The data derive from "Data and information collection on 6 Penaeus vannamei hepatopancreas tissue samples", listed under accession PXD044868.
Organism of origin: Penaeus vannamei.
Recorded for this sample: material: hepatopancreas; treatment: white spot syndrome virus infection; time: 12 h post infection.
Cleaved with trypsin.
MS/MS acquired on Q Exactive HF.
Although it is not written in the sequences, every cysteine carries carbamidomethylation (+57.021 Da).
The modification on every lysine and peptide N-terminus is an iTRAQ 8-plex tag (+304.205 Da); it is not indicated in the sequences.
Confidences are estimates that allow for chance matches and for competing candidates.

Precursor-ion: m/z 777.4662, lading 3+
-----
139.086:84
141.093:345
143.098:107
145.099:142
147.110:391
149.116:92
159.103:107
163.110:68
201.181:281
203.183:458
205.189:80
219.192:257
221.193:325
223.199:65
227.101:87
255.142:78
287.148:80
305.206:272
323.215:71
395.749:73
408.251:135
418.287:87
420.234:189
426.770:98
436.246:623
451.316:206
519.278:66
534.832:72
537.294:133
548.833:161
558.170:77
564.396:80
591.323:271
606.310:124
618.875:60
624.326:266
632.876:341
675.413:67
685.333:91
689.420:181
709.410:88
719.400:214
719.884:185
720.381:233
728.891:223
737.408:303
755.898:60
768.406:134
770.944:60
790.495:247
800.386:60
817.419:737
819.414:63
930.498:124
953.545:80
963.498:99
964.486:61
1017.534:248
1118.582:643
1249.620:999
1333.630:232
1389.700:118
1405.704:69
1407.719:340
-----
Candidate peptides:
1. DKPFPAIYPELK 0.90
Modifications: only the fixed ones
Chemical formula: C90[13C]21H176N23[15N]3O27
Explained intensity: 14%
Bond coverage: 8 of 11
Taxon: Penaeus vannamei
Order not shown by the fragments: P3-F4, P5-A6, P9-E10
Annotation: y4++ at 395.749, b1+ at 420.234, b2++ at 426.770, y1+ at 451.316, b4++ at 548.833, y2+ at 564.396, b6++ at 632.876, b7++ at 689.420, b8++ at 770.944, y4+ at 790.495, y5+ at 953.545